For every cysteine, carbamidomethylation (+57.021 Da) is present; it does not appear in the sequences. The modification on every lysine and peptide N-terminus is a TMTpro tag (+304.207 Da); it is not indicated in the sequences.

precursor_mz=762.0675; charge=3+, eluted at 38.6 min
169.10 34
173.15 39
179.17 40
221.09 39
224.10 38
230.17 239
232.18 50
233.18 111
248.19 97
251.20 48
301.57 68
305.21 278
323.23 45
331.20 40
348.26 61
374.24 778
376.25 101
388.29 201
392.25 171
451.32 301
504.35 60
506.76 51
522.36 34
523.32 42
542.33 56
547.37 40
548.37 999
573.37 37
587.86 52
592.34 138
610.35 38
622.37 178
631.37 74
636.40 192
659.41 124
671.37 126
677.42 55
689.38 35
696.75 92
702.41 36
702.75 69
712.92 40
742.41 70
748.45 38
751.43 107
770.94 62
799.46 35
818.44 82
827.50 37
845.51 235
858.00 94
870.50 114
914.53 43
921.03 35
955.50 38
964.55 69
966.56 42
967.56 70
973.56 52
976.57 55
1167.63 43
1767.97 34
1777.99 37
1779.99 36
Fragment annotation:
548.37 y2
451.32 y1
305.21 cleaved tag
845.51 y5
671.37 b4-H3PO4
659.41 y3-H2O
858.00 y11-H3PO4 2+
742.41 b5-H3PO4
542.33 b3-H3PO4
677.42 y3
587.86 b6-H3PO4 2+
914.53 y6-H3PO4
748.45 y4
827.50 y5-H2O
Possible identities:
1. S(ph)PAEAKS(ph)PAEPK	0.99
Modifications: phosphorylation on S1 and phosphorylation on S7; Formula: C76[13C]21H163N17[15N]6O34P2; Cleavages seen: 5 of 11; Measured neutral mass: 2283.181 Da

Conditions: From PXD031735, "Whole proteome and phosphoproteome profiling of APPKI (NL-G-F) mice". Sample from Mus musculus. Recorded for this sample: material: brain. Protein cleavage by trypsin. The peptide ions were fragmented by HCD; the mass spectrometer was Q Exactive HF.